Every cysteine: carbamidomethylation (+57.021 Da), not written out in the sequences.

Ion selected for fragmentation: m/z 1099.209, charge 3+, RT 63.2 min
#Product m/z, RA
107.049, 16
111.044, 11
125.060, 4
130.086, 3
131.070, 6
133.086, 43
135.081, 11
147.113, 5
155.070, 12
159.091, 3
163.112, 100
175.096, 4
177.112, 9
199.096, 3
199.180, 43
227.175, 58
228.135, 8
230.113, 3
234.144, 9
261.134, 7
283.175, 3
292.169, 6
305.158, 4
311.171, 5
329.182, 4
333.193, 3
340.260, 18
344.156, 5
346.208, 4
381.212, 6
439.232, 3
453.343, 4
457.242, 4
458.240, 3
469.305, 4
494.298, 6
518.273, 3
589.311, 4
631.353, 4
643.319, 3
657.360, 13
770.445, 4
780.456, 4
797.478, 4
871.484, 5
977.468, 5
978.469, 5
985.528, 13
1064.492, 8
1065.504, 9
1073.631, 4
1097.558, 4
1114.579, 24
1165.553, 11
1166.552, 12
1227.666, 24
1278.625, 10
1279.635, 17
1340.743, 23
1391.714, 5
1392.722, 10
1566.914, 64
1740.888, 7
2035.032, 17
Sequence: WSGQYVGGAEARINTQWLLTSGTTEANAWK
Confidence: very likely, 90%
PTMs: none | Explained intensity: 13% | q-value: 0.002 | Neutral mass: 3294.605 Da | Stretches of unproven order: W1-W17, G22-E25, N27-A28
Peak labels:
  1279.635 y24-NH3^2
  1166.552 y11 13C
  1165.553 y11
  1278.625 y12
  1065.504 y10 13C
  1064.492 y10
  978.469 y9 13C
  977.468 y9
  1391.714 y13
  147.113 y1
  589.311 y5
  159.091 Imm-W
  333.193 y2
  130.086 y1-NH3
  518.273 y4

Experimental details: Organism: Homo sapiens. The sample: material: cultured cells incubated with human plasma; treatment: human plasma and biotin (TurboID proximity labeling); extract: streptavidin pull-down of biotinylated proteins. The proteins had been digested by trypsin. The instrument was Q Exactive, and the fragmentation method was HCD.